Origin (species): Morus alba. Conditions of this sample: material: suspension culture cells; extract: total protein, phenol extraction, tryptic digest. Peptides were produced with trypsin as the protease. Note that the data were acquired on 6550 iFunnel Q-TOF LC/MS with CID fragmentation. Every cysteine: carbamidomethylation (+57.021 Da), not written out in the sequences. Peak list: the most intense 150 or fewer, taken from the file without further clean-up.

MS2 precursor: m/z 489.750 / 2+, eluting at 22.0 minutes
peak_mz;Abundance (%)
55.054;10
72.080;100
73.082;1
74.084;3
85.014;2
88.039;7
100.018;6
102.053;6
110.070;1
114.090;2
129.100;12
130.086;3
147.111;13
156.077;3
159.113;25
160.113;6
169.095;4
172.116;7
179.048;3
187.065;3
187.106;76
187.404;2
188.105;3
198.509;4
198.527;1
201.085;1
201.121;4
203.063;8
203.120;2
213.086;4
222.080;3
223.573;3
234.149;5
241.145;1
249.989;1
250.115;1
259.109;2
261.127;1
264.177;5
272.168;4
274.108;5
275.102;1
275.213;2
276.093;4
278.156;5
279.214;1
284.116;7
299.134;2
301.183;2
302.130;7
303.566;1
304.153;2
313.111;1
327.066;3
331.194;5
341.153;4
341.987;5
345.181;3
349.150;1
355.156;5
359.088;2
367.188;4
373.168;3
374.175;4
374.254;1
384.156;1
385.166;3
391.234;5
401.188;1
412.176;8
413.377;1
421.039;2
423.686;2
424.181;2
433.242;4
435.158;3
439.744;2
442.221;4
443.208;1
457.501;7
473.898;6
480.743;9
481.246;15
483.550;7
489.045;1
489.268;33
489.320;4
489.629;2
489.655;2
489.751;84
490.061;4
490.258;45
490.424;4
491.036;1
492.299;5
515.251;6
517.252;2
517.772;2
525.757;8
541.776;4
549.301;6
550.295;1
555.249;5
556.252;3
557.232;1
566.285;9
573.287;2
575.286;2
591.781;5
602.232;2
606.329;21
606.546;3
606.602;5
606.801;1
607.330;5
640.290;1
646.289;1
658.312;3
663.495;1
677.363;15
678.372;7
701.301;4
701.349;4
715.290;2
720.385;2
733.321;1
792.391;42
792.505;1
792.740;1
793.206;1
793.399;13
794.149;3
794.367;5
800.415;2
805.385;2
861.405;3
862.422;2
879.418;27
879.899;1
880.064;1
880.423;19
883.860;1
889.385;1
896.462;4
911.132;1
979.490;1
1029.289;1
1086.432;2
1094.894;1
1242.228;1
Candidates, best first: {"VSDAGSAIMK": "99%"}
Formula: C40H71N11O15S
Matched intensity: 45%
Bonds covered: 8 of 9
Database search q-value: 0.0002
Source protein: Protein vip1 (L484_017758, W9RDT5)
Protein positions: 203-212
Stretches of unproven order: S6-A7
What each peak is: imm. V at 72.080, imm. V M+1 at 73.082, imm. D at 88.039, y(1)-H2O at 129.100, y(1)-NH3 at 130.086, y(1) at 147.111, a(2) at 159.113, b(2)-H2O at 169.095, b(2) at 187.106, y(2)-NH3 at 261.127, y(2) at 278.156, b(3) at 302.130, b(4)-H2O at 355.156, b(4) at 373.168, y(3) at 391.234, b(5)-H2O at 412.176, precursor-H2O++ at 480.743, y(5) at 549.301, y(6) at 606.329, y(7) at 677.363, y(7) M+1 at 678.372, b(8) at 701.349, y(8) at 792.391, y(9)-H2O at 861.405, y(9) at 879.418, y(9) M+1 at 880.423